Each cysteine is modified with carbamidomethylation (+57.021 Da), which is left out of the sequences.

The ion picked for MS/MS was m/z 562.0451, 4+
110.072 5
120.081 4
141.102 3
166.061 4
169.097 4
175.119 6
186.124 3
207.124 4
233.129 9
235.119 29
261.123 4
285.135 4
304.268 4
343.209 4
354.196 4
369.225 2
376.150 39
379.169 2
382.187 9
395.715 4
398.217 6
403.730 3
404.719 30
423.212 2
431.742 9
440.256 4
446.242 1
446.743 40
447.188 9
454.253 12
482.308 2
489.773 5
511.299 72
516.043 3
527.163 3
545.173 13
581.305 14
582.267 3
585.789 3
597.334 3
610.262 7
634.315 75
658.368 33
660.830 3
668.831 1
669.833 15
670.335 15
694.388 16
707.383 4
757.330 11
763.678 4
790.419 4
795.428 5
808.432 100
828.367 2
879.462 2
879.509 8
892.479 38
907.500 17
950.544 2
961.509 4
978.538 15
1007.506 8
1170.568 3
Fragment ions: 110.072 immonium H, 120.081 immonium F, 141.102 AP-CO internal, 169.097 AP internal, 175.119 y1, 207.124 PH-CO internal, 233.129 PY-CO internal, 235.119 PH internal, 261.123 PY internal, 285.135 HF internal, 343.209 y3, 376.150 PYD internal, 382.187 PHF internal, 395.715 b7-H2O++, 398.217 y7++, 404.719 b7++, 423.212 y11+++, 446.743 y8++, 447.188 APYD internal, 454.253 b8++, 489.773 b9++, 511.299 y5, 581.305 b5, 585.789 y10++, 610.262 PYDPH internal, 634.315 y11++, 658.368 y6, 660.830 y12-H2O++, 668.831 b12-NH3++, 669.833 y12++, 670.335 y12++ isotope, 694.388 b6, 707.383 PRPELN internal, 757.330 PYDPHF internal, 790.419 b7-H2O, 795.428 y7, 808.432 b7, 879.509 a8, 892.479 y8, 907.500 b8, 950.544 a9, 961.509 b9-NH3, 978.538 b9, 1007.506 y9, 1170.568 y10
First choice: TPRPELNVAPYDPHFPAPAR - 99%
Modified residues: none; Theoretical neutral mass: 2244.1440 Da; Precursor mass error: +3.3 ppm; Matched intensity: 91%; Protein: Zinc finger protein 710 (ZNF710, Q8N1W2); Organism: Homo sapiens; Observed mass: 2244.151 Da; Order not shown by the fragments: T1-E5, P16-A17, P18-A19

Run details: This one is from Homo sapiens. Cleavage enzyme: trypsin. The experiment used HCD for fragmentation.